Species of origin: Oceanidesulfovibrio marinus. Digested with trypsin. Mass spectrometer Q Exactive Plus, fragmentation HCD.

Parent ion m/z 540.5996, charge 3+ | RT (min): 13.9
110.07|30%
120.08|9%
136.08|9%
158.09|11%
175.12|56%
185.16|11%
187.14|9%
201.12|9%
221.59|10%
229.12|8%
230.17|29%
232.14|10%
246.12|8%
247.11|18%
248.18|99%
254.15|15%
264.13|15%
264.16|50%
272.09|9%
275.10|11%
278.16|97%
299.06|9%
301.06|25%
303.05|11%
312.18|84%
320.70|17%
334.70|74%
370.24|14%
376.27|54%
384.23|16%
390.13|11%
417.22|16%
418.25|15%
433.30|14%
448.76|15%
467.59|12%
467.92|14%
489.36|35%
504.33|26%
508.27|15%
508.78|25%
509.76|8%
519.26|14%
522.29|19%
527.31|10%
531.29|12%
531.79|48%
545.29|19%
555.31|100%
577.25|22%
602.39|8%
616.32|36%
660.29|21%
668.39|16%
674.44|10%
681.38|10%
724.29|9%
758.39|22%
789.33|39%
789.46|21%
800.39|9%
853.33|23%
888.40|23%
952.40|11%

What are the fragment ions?
555.31 = b3 | 278.16 = b3^2+ | 334.70 = b4^2+ | 175.12 = y1 | 789.33 = y7-CH4SO | 110.07 = imm(H) | 230.17 = tag ion | 853.33 = y7 | 888.40 = y8-CH4SO | 577.25 = y5 | 660.29 = y6-CH4SO | 417.22 = y4 | 384.23 = b5^2+ | 668.39 = b4 | 448.76 = b6^2+ | 418.25 = b2 | 519.26 = parent-CH4SO^3+ | 952.40 = y8 | 158.09 = y1-NH3 | 527.31 = a3 | 232.14 = y2 | 724.29 = y6

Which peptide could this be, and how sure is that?
[TMT6plex]-TSHLVEM[Oxidation]C[Carbamidomethyl]GQGR - 99%